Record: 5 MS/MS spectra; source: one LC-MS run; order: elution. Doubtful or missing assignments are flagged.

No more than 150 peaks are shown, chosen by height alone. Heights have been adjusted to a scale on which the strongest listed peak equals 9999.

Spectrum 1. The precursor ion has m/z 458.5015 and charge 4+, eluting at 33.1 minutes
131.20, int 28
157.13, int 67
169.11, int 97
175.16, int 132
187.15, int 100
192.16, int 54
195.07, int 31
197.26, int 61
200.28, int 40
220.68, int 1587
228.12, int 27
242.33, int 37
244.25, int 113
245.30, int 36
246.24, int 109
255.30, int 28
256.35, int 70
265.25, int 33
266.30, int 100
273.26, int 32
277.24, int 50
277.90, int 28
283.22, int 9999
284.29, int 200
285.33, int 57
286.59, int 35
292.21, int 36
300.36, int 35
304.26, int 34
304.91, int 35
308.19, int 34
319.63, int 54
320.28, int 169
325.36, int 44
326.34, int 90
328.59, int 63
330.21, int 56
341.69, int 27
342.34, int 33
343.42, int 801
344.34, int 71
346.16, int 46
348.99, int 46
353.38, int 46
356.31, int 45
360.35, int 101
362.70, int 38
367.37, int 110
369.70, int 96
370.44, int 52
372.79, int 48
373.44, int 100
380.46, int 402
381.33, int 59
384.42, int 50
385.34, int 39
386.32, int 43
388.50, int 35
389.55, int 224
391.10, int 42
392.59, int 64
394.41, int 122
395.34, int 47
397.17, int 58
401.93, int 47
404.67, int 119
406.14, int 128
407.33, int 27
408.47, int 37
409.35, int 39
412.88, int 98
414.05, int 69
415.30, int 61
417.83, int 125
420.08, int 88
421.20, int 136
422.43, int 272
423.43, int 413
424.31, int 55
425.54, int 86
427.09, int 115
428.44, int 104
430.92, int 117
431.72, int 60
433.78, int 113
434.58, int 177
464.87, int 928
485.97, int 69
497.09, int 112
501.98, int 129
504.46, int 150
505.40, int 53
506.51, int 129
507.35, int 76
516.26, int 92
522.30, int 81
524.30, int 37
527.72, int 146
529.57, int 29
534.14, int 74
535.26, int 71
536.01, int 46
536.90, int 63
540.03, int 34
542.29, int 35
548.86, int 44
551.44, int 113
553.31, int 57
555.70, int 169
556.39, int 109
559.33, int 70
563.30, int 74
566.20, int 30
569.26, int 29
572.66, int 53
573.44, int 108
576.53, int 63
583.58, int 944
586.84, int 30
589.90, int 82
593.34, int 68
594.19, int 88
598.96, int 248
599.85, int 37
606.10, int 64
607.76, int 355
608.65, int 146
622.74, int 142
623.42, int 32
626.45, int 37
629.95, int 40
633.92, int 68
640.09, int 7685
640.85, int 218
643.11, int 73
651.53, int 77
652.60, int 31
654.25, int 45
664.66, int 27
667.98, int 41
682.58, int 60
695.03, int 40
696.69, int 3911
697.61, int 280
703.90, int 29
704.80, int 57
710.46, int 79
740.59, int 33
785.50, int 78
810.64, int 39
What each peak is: 220.68 [y(4)++], 343.42 [y(3)], 389.55 [b(10)+++], 422.43 [y(4)-H2O], 423.43 [y(4)-NH3], 424.31 [y(4)-NH3 isotope], 464.87 [y(8)++ or b(12)+++], 583.58 [b(10)++], 640.09 [b(11)++], 696.69 [b(12)++]
Hits:
1. (+57.02)-GVALHRPDVYLLPPAR, probability 50%
2. GVALH(+57.02)RPDVYLLPPAR, probability 20%
3. GVALHRPD(+57.02)VYLLPPAR, probability 5%

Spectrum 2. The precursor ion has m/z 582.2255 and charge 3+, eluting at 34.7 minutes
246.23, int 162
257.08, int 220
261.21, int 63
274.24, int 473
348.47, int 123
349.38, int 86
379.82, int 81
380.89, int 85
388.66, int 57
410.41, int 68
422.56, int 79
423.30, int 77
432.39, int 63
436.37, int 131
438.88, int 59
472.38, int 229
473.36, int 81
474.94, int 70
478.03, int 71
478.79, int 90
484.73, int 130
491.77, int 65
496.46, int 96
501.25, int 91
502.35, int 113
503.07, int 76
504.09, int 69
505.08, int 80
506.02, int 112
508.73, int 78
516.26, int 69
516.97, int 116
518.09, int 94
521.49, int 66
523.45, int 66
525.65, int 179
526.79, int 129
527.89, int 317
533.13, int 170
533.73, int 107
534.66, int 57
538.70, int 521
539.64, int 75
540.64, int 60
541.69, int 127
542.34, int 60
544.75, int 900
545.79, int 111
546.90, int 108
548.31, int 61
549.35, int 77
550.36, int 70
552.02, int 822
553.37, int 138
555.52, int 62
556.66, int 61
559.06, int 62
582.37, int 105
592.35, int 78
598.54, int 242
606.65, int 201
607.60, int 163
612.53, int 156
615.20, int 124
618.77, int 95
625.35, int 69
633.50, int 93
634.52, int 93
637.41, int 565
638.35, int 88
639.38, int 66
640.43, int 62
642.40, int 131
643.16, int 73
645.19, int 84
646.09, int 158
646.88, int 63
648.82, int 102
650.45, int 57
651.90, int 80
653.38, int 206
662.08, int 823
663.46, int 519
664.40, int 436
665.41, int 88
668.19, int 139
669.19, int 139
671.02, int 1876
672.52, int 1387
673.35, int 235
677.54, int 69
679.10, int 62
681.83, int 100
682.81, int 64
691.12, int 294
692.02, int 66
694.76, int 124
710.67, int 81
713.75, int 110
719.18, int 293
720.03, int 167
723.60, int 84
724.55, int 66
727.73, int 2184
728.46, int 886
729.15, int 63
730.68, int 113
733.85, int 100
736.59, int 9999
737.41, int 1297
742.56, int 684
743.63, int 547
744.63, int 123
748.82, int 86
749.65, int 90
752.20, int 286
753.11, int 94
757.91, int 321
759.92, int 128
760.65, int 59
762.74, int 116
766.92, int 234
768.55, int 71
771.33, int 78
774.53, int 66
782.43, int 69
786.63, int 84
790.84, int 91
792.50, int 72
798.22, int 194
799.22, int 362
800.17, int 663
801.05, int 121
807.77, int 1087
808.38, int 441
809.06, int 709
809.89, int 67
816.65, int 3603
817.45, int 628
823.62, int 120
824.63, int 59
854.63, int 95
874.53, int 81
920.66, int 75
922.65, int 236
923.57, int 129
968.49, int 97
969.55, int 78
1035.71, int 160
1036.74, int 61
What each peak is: 274.24 [b(2)], 472.38 [y(4)], 473.36 [y(4) isotope], 544.75 [b(10)-H2O++], 637.41 [b(11)++], 662.08 [y(12)-H2O++], 671.02 [y(12)++], 719.18 [b(7)], 720.03 [b(7) isotope], 727.73 [y(13)-H2O++ or y(13)-NH3++], 736.59 [y(13)++], 799.22 [y(6)], 807.77 [y(14)-NH3++ or y(14)-H2O++], 816.65 [y(14)++]
Hits:
1. LC(+57.02)MGSGLNLC(+57.02)EPNNK and a calcium ion in place of two protons (+37.947 Da), position not fixed by the fragments, probability 90%
Species: Homo sapiens

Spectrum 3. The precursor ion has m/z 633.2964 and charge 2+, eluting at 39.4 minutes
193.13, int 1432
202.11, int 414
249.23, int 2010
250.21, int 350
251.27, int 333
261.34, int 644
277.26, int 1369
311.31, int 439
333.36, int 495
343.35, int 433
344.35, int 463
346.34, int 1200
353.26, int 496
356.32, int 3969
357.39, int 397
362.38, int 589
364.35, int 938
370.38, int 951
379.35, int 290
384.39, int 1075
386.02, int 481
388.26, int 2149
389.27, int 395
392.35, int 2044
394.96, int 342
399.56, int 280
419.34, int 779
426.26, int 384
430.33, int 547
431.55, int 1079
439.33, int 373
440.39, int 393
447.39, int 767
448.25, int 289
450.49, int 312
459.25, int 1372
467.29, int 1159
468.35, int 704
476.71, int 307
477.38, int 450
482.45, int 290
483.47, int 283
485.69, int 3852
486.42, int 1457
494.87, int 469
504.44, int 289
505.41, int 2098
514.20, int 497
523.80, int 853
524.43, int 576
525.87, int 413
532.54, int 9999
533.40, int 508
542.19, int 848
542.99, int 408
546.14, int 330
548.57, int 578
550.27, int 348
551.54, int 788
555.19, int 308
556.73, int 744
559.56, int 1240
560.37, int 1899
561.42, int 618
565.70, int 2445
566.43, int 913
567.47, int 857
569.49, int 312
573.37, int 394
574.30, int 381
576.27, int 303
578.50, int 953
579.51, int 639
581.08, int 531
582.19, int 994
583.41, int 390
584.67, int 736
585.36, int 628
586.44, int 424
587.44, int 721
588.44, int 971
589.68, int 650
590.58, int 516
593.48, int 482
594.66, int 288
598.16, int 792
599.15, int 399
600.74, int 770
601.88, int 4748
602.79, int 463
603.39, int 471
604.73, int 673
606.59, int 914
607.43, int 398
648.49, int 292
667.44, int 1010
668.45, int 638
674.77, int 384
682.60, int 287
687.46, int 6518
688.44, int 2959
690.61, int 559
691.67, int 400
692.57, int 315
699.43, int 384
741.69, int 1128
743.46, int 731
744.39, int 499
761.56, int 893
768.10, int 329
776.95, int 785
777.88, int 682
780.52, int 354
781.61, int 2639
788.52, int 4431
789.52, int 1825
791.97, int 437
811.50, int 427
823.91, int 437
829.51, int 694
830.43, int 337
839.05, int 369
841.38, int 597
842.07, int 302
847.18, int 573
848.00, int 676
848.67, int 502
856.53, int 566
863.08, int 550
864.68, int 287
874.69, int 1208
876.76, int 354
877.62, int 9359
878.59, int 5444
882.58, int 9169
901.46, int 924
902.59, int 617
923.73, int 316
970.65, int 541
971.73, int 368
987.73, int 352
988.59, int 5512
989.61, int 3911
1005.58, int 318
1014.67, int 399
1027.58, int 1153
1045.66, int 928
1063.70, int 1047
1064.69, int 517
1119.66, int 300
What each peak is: 193.13 [a(1)], 261.34 [y(2)], 356.32 [a(2)], 384.39 [b(2)], 392.35 [y(3)], 467.29 [b(3)-H2O], 505.41 [y(4)], 743.46 [b(5)-H2O], 761.56 [b(5)], 781.61 [y(6)], 856.53 [b(6)-H2O], 874.69 [b(6)], 882.58 [y(7)], 1005.58 [b(7)], 1045.66 [y(8)], 1119.66 [b(8)]
Hits:
1. (+57.02)-YYTYLIMNK, probability 55%

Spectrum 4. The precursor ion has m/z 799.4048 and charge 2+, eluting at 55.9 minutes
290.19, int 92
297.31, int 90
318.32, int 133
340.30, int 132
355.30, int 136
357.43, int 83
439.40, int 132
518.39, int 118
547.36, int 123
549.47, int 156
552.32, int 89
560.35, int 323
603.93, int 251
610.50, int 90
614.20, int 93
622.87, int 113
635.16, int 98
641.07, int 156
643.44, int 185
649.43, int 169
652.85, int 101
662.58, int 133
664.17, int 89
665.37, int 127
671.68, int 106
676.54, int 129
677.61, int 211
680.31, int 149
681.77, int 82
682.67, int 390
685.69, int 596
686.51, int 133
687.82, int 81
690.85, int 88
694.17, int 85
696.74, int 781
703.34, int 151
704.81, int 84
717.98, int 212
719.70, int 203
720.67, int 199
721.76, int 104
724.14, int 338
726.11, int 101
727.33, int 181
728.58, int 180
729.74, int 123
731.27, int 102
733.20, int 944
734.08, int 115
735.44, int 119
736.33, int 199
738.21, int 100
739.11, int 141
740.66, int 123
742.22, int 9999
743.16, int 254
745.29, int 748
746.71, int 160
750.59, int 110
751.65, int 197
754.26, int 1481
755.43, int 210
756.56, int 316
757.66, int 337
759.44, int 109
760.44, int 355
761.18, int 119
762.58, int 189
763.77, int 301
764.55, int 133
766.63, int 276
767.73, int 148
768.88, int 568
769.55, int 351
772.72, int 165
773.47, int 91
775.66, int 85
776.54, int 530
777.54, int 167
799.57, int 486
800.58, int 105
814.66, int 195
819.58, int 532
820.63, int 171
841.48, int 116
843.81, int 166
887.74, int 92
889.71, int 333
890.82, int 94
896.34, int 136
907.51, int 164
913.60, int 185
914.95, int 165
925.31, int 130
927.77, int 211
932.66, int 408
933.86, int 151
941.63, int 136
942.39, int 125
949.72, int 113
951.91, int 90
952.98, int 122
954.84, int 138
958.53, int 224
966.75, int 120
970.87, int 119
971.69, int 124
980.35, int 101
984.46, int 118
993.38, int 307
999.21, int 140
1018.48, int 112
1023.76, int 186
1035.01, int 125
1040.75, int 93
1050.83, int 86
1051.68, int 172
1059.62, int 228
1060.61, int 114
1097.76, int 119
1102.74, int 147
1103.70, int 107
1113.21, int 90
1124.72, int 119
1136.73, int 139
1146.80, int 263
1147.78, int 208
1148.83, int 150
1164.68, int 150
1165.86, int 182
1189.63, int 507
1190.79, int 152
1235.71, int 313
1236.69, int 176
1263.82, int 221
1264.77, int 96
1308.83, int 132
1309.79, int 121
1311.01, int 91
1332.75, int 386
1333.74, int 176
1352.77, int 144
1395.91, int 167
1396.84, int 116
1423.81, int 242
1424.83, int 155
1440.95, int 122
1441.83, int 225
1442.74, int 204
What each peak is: no assignments
Hits: no reliable match

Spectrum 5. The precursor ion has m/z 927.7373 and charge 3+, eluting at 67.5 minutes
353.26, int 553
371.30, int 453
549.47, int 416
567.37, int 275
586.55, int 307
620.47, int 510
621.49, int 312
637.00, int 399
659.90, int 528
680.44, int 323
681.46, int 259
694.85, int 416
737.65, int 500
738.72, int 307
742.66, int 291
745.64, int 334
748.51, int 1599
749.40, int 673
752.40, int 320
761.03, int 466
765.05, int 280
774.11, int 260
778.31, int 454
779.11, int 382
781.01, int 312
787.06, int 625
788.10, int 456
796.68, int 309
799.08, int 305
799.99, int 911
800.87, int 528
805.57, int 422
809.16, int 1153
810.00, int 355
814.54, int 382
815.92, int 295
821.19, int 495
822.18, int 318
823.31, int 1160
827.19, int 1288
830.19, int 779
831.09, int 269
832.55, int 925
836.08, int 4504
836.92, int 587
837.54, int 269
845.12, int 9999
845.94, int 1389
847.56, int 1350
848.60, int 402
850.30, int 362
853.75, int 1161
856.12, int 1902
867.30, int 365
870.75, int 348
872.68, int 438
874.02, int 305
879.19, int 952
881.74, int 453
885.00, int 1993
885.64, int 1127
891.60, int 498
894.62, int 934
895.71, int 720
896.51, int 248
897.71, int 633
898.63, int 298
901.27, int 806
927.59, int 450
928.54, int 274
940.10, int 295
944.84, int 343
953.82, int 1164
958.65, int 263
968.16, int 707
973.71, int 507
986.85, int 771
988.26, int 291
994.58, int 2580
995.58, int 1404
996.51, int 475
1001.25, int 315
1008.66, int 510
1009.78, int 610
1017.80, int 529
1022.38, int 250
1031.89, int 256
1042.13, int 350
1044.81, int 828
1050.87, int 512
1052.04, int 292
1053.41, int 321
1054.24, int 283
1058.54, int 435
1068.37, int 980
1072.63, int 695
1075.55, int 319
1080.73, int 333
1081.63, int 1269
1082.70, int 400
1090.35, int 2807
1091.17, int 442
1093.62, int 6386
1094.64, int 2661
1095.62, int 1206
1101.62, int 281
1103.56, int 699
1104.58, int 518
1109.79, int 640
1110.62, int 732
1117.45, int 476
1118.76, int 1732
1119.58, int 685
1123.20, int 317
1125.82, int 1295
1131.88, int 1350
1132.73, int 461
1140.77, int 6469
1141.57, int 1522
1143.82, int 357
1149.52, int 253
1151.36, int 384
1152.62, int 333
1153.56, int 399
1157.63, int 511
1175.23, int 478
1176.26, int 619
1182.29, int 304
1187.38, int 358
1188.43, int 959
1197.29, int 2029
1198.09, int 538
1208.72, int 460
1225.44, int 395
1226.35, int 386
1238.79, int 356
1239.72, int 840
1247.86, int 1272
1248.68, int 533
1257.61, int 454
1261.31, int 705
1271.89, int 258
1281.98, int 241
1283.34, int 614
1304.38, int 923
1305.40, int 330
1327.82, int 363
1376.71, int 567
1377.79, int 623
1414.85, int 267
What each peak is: no assignments
Hits: unassigned

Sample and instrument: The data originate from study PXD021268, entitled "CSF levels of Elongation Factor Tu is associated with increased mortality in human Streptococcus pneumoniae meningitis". Sample from Homo sapiens. The sample: material: cerebrospinal fluid; clinical group: pneumococcal meningitis; time: hospital admission, before antibiotics. The protease here was trypsin. Spectra were acquired by CID fragmentation; the instrument was LTQ Orbitrap. Low-resolution MS/MS; allow 0.5 m/z on fragment masses.